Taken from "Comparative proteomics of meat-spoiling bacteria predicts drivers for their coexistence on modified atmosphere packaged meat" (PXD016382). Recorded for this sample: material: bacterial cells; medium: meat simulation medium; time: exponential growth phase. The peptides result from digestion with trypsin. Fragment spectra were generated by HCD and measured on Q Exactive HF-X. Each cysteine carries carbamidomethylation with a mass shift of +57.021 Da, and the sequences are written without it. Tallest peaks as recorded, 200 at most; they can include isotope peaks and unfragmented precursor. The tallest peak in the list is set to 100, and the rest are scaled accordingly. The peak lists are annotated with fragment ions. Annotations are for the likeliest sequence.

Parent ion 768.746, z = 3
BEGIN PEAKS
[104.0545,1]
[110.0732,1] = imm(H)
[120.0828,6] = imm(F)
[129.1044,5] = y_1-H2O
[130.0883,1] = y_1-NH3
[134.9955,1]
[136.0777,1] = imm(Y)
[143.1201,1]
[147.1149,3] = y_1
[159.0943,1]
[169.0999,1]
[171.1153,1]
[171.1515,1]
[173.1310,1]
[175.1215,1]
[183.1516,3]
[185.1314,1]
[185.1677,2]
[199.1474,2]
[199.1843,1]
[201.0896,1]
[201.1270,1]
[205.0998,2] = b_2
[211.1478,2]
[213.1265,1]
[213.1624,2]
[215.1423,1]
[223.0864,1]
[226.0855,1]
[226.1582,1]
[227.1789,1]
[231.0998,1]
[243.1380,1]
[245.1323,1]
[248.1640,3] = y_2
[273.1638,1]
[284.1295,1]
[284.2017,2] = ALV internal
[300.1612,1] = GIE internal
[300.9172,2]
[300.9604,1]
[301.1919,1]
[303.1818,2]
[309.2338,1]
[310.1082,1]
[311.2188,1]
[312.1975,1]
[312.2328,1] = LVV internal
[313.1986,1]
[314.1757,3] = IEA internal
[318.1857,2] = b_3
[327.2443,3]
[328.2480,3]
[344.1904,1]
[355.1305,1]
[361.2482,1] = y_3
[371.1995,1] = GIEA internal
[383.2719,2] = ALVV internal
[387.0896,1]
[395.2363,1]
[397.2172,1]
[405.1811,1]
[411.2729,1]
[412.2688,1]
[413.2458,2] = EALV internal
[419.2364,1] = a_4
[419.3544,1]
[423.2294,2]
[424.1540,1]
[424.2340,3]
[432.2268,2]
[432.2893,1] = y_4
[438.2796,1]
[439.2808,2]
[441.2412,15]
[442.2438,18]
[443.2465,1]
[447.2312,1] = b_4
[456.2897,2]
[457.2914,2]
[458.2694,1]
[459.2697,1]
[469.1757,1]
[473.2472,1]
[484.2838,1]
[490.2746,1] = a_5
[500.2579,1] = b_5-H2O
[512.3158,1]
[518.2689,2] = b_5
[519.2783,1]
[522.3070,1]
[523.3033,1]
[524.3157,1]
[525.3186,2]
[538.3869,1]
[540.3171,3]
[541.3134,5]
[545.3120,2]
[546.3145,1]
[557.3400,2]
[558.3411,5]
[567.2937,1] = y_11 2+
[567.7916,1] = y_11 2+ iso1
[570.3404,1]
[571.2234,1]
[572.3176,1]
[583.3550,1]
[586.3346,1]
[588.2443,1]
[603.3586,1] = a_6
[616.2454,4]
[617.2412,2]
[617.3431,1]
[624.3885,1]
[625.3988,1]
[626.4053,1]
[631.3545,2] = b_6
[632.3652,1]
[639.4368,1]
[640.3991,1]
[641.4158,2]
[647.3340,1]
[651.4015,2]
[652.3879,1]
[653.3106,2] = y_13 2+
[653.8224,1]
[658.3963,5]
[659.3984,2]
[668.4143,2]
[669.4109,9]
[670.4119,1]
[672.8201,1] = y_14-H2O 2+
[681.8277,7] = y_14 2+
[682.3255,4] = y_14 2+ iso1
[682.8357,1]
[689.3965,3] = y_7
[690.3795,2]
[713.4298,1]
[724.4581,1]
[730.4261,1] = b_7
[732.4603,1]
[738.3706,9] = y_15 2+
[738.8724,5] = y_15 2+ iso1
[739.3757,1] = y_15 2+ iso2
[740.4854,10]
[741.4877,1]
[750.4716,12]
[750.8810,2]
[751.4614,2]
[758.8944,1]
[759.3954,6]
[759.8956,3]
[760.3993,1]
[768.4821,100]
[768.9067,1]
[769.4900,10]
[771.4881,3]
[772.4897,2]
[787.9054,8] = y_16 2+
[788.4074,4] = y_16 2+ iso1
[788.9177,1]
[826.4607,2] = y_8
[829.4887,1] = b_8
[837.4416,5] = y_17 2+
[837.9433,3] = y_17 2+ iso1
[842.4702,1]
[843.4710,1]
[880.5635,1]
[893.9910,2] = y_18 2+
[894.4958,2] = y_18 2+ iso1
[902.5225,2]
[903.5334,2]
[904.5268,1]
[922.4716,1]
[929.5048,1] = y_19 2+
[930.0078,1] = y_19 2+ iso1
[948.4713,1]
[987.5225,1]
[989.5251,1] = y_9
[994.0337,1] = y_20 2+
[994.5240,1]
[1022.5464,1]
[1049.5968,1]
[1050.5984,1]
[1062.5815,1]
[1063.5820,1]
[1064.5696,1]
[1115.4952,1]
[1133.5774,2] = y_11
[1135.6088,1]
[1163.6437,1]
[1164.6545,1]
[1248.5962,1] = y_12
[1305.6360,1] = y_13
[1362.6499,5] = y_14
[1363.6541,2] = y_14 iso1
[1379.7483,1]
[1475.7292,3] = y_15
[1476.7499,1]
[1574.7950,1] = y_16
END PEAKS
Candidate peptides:
* FGIEALVVIGGDGSYHGAEALTK	0.99
Modifications: none; Molecular formula: C104H162N26O33; Calculated monoisotopic mass: 2303.1798 Da; Share of listed intensity explained: 26%; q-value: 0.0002; Protein match: ATP-dependent 6-phosphofructokinase (pfkA, A0A1D2KC71); Species: Brochothrix thermosphacta; Measured neutral mass: 2303.216 Da